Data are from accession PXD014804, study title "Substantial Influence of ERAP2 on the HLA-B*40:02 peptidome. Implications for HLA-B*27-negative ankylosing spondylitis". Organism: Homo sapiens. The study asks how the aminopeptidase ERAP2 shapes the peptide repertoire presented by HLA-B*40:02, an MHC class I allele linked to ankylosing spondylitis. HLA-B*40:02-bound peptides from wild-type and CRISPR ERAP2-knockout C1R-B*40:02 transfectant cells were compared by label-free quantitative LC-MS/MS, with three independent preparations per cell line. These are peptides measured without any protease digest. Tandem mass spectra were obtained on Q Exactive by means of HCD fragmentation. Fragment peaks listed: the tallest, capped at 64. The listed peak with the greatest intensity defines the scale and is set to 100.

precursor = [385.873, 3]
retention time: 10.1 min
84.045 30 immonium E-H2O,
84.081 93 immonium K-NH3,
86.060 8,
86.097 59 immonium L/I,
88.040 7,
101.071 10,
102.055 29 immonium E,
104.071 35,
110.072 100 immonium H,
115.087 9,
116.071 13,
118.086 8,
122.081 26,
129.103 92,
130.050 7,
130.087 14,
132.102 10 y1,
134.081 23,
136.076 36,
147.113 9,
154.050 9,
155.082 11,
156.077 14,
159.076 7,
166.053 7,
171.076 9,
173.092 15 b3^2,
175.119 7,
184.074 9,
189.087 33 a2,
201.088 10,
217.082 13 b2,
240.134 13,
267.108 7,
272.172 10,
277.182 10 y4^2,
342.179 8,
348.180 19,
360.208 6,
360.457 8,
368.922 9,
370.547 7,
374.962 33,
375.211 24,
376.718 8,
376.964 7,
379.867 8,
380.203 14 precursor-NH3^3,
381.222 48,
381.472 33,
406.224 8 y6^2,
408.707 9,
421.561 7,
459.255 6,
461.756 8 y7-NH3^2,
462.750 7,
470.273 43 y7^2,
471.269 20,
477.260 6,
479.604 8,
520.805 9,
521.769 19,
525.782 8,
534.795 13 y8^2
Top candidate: SEKEEHRKL
Chance of being right: 70%
Runners-up: none of these - 30%
Neutral mass: 1154.597 Da